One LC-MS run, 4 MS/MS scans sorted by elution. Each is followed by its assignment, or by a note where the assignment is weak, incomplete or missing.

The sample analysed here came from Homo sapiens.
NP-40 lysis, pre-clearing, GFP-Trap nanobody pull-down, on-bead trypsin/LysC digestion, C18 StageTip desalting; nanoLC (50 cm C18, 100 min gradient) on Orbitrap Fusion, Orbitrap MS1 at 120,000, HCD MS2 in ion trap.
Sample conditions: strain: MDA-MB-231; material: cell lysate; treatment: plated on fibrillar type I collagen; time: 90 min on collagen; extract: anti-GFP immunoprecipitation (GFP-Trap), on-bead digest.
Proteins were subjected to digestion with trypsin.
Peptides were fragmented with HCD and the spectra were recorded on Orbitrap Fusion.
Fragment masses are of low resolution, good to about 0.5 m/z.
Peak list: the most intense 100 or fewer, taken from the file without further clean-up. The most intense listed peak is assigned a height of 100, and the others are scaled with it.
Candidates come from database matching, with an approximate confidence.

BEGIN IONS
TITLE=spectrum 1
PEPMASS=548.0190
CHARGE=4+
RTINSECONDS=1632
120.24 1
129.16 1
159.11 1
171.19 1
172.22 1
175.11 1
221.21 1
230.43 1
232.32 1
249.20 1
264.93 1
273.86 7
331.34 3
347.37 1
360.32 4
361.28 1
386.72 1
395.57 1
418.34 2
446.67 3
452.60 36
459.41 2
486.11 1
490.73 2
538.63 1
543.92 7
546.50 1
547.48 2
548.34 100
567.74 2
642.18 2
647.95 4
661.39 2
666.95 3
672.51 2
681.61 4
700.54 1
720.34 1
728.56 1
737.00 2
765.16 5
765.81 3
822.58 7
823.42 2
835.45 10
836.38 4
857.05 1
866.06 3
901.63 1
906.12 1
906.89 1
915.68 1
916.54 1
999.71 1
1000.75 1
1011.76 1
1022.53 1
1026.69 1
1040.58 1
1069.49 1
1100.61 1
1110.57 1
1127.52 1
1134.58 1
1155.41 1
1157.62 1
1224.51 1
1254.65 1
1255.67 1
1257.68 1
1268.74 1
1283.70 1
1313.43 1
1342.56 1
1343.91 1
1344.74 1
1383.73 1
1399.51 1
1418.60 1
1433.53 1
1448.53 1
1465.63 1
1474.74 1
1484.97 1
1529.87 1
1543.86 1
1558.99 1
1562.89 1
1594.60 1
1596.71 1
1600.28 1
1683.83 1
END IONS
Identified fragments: 129.16 (y1-H2O) | 175.11 (y3^2+) | 331.34 (y3-H2O) | 452.60 (y8^2+) | 486.11 (y13^3+) | 543.92 (precursor-H2O^4+) | 700.54 (b12^2+) | 728.56 (y13^2+) | 765.81 (b13^2+) | 822.58 (b14^2+)
Likeliest peptide: KPRQHSGDHENLMNVPSDK
Match probability: 85%
Competing matches: none in contention
Mods: none | Error: +1.2 ppm | Intensity explained: 25% | Bond coverage: 6 of 18

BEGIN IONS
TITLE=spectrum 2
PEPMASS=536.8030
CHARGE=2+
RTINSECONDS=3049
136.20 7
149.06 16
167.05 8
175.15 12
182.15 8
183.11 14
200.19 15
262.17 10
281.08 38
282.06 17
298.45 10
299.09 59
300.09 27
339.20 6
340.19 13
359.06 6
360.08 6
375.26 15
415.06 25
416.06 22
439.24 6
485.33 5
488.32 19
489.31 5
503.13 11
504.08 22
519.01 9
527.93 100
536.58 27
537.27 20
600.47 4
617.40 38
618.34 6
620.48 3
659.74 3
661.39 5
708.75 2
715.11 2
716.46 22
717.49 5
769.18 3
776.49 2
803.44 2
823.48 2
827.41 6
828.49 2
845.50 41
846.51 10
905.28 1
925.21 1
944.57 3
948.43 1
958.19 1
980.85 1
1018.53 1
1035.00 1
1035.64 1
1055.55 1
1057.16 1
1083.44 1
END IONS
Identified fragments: 175.15 (y1) | 200.19 (a2) | 262.17 (y2) | 339.20 (b3-H2O) | 340.19 (b3-NH3) | 375.26 (y3) | 439.24 (b4-NH3) | 488.32 (y4) | 489.31 (y4 iso1) | 527.93 (precursor-H2O^2+) | 600.47 (y5-NH3) | 617.40 (y5) | 618.34 (y5 iso1) | 716.46 (y6) | 717.49 (y6 iso1) | 827.41 (y7-H2O) | 845.50 (y7) | 846.51 (y7 iso1) | 944.57 (y8)
Likeliest peptide: QVEVELLSR
Match probability: 99%
Competing matches: none in contention
Mods: none | Error: -0.9 ppm | Intensity explained: 46% | Bond coverage: 8 of 8

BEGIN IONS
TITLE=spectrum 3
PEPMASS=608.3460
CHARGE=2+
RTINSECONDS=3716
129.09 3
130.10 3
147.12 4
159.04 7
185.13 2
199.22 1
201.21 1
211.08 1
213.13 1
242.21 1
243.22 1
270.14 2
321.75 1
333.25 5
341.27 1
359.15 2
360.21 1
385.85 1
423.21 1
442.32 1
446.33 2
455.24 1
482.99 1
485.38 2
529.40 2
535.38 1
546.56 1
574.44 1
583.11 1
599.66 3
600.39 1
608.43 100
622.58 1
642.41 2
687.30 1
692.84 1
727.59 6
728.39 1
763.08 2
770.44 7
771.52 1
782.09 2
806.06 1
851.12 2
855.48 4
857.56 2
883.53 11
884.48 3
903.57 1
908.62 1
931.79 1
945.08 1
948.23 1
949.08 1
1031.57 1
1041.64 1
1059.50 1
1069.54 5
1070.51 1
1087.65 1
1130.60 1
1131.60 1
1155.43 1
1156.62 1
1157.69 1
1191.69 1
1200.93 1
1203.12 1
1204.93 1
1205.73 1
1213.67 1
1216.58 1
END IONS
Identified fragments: 147.12 (y1) | 159.04 (imm(W)) | 321.75 (b6^2+) | 333.25 (y2) | 341.27 (b3-H2O) | 359.15 (b3) | 385.85 (b7^2+) | 442.32 (b8^2+) | 446.33 (y3) | 529.40 (b5) | 535.38 (b9^2+) | 574.44 (y4) | 599.66 (precursor-H2O^2+) | 642.41 (b6) | 770.44 (b7) | 771.52 (b7 iso1) | 857.56 (y7) | 883.53 (b8) | 884.48 (b8 iso1) | 1059.50 (y9) | 1069.54 (b9) | 1070.51 (b9 iso1)
Likeliest peptide: RSDGLLQLWK
Match probability: 99%
Competing matches: none in contention
Mods: none | Error: +0.2 ppm | Intensity explained: 30% | Bond coverage: 7 of 9

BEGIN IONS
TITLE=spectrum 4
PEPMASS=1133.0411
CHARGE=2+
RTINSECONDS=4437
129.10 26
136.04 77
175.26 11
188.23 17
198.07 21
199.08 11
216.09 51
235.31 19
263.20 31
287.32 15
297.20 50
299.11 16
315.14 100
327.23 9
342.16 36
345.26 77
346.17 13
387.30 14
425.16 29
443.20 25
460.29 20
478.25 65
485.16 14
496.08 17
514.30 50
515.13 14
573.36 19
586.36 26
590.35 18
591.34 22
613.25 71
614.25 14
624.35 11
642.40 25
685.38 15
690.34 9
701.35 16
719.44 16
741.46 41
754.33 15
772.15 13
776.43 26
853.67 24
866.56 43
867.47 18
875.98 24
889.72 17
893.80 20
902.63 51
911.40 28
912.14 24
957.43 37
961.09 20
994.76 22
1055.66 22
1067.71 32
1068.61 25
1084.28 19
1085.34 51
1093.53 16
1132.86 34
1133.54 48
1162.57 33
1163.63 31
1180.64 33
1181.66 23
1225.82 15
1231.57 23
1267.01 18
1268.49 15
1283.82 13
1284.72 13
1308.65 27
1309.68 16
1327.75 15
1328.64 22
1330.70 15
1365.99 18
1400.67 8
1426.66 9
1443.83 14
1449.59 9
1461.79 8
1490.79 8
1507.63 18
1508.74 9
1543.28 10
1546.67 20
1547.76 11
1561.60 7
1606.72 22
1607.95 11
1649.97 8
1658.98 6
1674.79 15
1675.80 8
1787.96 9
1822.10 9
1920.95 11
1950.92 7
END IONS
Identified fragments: -
Likeliest peptide: no confident match